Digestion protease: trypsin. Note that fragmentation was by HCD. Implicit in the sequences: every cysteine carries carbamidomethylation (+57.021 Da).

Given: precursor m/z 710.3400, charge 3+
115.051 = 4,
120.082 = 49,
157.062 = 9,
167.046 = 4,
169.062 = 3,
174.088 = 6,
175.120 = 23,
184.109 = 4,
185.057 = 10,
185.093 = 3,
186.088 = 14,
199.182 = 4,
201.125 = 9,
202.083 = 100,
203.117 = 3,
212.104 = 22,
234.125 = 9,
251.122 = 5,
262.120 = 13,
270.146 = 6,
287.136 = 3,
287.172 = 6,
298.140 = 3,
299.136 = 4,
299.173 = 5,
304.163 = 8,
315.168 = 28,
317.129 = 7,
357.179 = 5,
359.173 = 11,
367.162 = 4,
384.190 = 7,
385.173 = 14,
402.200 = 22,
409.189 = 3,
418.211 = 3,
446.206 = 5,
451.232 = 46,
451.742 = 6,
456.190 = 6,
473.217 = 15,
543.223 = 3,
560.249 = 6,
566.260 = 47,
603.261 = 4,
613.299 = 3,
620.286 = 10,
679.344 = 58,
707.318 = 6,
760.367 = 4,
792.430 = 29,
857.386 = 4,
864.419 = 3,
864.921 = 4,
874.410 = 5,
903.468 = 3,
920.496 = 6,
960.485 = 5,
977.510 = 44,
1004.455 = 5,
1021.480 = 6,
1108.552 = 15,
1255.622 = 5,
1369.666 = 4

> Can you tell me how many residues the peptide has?
18 residues in total.

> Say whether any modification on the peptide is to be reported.
No reportable modification.

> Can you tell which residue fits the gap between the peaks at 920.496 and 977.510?
Gap of 57.014 observed, consistent with residue mass 57.021 for glycine (G).

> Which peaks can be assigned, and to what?
175.120 y1, 304.163 y2, 451.232 y3, 566.260 y4, 679.344 y5, 792.430 y6, 920.496 y7, 977.510 y8, 1108.552 y9, 1255.622 y10, 1369.666 y11, 864.419 y14^2+, 202.083 b2, 315.168 b3, 402.200 b4, 613.299 b6, 760.367 b7, 874.410 b8, 1021.480 b9, 287.136 y2-NH3, 903.468 y7-NH3, 451.742 y7-H2O^2+, 960.485 y8-NH3, 185.057 b2-NH3, 298.140 b3-NH3, 384.190 b4-H2O, 385.173 b4-NH3, 857.386 b8-NH3, 1004.455 b9-NH3, 174.088 a2, 287.172 a3, 184.109 PN-CO internal, 185.093 SP internal, 186.088 GQ internal, 201.125 IS internal, 212.104 PN internal, 234.125 NF-CO internal, 262.120 NF internal, 299.136 SPN internal, 299.173 GQL internal, 317.129 MGQ internal, 359.173 PNF internal, 409.189 FNF internal, 446.206 SPNF internal, 473.217 PNFN internal, 620.286 PNFNF internal, 120.082 Imm-F, 864.921 y14^2+ isotope

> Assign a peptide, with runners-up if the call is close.
1. SNISPNFNFMGQLLDFER - 90%